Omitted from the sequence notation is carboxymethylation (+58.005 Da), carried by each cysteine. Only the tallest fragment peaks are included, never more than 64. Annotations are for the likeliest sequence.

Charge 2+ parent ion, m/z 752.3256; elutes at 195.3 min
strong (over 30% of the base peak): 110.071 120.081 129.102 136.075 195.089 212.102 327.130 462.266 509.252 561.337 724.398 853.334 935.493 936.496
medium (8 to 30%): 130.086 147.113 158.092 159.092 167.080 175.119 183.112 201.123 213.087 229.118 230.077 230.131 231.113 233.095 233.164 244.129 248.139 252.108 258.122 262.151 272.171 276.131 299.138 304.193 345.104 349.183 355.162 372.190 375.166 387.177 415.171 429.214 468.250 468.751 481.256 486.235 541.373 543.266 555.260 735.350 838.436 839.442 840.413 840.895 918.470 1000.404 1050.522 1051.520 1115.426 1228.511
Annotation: 147.113: y1, 853.334: y8, 1000.404: y9, 1115.426: y10, 276.131: b2, 129.102: y1-H2O, 130.086: y1-NH3, 258.122: b2-H2O, 372.190: b3-NH3, 486.235: b4-H2O, 248.139: a2, 120.081: Imm-F
Likeliest peptide: QFLDFGSSNACEK
Probability correct: 99%
Modifications: only the fixed ones
Theoretical neutral mass: 1502.6348 Da
Matched intensity: 19%
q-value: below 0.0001
Stretches of unproven order: Q1-F2, G6-E12

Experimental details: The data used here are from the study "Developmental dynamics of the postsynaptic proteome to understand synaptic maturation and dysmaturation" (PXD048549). Species listed for the study: Callithrix jacchus and Mus musculus. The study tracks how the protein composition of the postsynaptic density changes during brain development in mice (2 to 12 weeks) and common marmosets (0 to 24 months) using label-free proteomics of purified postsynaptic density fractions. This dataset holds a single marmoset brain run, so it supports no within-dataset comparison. Recorded for this sample: health: normal; time: adult; extract: postsynaptic density fraction. Proteolysis: trypsin. Setup: Q Exactive HF-X, HCD.